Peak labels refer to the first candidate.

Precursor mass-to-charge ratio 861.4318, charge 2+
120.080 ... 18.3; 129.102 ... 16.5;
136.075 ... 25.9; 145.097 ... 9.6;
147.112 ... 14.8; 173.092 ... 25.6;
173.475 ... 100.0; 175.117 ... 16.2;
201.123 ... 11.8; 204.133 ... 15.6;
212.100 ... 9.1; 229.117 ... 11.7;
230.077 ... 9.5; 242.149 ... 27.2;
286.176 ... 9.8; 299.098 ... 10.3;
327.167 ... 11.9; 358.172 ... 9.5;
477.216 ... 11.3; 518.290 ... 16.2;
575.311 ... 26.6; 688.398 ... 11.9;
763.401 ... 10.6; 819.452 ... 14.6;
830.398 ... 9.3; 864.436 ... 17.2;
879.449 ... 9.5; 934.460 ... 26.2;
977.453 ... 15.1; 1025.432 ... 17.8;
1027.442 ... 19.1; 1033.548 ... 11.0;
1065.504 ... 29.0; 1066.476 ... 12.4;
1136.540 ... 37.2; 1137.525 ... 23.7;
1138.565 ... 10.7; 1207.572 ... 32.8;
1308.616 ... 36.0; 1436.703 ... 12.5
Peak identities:
147.112: y1 +K
204.133: y2 +G
518.290: y6
575.311: y7 +G
688.398: y8 +L
819.452: y9 +M
934.460: y10 +D
1065.504: y11 +M
1136.540: y12 +A
1207.572: y13 +A
1308.616: y14 +T
1436.703: y15 +Q
173.092: b2 +TA
286.176: b3 +I
129.102: y1-18
145.097: a2
242.149: int. IQ
Candidate peptides:
1. TAIQTAAMDMLGGSGIGK [99%]
Modified residues: none; Chemical formula: C71H124N20O25S2; Calculated monoisotopic mass: 1720.8488 Da; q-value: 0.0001

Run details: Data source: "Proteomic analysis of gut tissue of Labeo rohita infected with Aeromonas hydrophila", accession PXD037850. This one is from Labeo rohita. The sample: material: intestine tissue; treatment: vehicle (PBS injection); time: 48 hours post infection. The digesting enzyme was trypsin. MS2 spectra: HCD, acquired on Orbitrap Fusion.